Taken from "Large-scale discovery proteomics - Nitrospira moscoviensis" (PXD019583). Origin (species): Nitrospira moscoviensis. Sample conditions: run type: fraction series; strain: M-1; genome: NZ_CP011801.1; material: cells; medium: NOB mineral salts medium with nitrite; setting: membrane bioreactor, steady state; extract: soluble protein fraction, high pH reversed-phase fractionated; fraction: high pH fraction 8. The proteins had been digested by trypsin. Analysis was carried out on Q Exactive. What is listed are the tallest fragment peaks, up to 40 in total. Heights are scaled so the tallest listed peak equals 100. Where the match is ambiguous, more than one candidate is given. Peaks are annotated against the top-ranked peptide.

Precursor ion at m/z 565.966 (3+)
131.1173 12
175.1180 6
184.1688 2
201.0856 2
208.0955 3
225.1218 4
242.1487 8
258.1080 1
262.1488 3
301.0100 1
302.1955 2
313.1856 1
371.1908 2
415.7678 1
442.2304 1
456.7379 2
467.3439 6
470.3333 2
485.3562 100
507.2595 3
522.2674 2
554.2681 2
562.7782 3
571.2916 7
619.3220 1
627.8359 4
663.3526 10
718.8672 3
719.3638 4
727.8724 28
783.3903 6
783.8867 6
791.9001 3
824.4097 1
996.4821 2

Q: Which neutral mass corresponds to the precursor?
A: Evaluating 3 × (m/z − 1.00728) gives 1694.876 Da.

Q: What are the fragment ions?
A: {"175.1180": "y1", "201.0856": "EA internal", "225.1218": "b2-NH3", "242.1487": "b2", "258.1080": "QE internal", "313.1856": "ALQ internal", "371.1908": "b3", "442.2304": "b4", "456.7379": "y8++", "507.2595": "y9++", "562.7782": "y10-NH3++", "571.2916": "y10++", "619.3220": "y11-NH3++", "627.8359": "y11++", "663.3526": "y12++", "718.8672": "y13-H2O++", "719.3638": "y13-NH3++", "727.8724": "y13++", "783.3903": "y14-NH3++", "783.8867": "y14-NH3++ 13C", "791.9001": "y14++", "824.4097": "y7-NH3", "996.4821": "y9-NH3"}

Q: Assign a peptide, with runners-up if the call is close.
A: LQEALQTASSHAQRR
Estimated confidence: near certain

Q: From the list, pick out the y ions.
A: y1, y8, y9, y10, y11, y12, y13 and y14.